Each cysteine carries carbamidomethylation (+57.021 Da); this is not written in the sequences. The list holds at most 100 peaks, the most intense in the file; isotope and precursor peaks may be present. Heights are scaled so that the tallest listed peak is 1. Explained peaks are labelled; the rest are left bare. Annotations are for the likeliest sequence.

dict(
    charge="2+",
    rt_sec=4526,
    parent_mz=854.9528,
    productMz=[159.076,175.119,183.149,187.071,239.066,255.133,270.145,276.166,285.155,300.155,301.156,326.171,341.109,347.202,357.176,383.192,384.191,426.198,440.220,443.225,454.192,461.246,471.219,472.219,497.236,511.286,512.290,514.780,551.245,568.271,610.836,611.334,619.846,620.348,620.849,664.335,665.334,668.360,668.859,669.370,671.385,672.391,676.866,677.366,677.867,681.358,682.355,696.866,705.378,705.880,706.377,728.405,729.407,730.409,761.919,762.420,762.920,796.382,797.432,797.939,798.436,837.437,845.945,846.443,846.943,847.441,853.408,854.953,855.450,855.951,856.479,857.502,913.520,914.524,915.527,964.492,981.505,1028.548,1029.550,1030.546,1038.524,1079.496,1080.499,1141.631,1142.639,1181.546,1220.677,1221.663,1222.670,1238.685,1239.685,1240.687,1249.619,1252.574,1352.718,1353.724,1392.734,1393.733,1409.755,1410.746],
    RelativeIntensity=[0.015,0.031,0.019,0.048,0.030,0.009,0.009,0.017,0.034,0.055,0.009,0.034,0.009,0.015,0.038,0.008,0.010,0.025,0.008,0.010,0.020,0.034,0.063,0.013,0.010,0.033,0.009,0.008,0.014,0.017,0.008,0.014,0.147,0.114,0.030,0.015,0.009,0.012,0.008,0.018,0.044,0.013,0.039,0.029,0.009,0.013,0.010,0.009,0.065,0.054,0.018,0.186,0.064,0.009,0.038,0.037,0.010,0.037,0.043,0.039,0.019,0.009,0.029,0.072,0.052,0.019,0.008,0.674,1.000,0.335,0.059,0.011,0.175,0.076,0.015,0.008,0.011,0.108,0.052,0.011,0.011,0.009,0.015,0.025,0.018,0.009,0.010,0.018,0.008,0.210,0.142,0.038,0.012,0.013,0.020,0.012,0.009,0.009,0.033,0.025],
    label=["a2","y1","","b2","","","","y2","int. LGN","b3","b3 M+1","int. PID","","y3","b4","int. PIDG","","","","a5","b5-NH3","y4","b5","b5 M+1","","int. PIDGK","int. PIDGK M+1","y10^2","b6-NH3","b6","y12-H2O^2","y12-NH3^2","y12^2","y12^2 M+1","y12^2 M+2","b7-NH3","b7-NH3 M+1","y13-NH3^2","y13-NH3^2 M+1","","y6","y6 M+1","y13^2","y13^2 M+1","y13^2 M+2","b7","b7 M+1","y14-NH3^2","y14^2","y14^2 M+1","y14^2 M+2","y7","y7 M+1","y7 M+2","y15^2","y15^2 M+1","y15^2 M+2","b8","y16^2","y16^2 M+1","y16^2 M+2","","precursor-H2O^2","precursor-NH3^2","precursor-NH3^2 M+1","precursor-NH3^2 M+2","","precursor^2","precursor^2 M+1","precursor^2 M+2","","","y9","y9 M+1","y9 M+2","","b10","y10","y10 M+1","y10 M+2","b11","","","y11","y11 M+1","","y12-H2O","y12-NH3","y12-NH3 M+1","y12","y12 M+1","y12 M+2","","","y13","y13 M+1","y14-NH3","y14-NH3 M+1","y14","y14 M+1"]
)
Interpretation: DALGNPIDGKGPINATR (confidence 99%)
Modifications: none; Elemental formula: C72H121N23O25; Monoisotopic mass: 1707.8904 Da; Precursor mass error: +0.4 ppm; Backbone bonds with an ion: 14 of 16; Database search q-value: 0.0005; Measured neutral mass: 1707.891 Da; Specificity: one end was not made by the enzyme

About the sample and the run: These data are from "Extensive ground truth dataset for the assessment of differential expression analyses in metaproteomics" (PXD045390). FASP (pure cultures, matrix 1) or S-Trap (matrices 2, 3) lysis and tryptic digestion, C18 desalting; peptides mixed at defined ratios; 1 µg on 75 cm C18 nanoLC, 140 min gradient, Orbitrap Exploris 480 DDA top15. Protein digestion was performed with trypsin. Which instrument and fragmentation? Orbitrap Exploris 480 and HCD.